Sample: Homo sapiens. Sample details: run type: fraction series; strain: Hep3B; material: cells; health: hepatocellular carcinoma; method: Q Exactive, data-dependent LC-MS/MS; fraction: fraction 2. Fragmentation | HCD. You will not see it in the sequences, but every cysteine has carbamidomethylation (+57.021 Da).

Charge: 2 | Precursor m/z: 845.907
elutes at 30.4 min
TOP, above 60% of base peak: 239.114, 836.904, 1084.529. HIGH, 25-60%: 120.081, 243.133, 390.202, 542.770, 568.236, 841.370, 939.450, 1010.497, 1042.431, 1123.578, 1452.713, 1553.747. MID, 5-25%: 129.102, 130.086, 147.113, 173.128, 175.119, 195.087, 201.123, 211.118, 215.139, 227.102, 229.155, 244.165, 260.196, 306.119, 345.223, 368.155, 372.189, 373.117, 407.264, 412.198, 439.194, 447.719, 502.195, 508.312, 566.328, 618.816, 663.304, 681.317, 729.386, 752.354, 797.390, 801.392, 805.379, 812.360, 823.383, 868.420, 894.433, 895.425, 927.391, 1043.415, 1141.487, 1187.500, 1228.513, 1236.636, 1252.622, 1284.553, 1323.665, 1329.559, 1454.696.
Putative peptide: HTEAEIAAACETFLK
How sure: 99%
PTMs: only the fixed ones | Cleavages seen: 13 of 14 | Precursor neutral mass: 1689.799 Da | Residues the ladder does not order: C10-E11
Peak assignments:
- 120.08: immonium F
- 129.10: y1-H2O
- 130.09: y1-NH3
- 147.11: y1
- 211.12: a2
- 215.14: internal-EI-CO
- 239.11: b2
- 243.13: internal-EI
- 260.20: y2
- 368.16: b3
- 407.26: y3
- 412.20: b8++
- 439.19: b4
- 447.72: b9++
- 508.31: y4
- 568.24: b5
- 663.30: b6-H2O
- 681.32: b6
- 752.35: b7
- 797.39: y6
- 805.38: b8-H2O
- 823.38: b8
- 836.90: p-H2O++
- 868.42: y7
- 894.43: b9
- 939.45: y8
- 1010.50: y9
- 1123.58: y10
- 1252.62: y11
- 1284.55: b12
- 1323.67: y12
- 1452.71: y13
- 1553.75: y14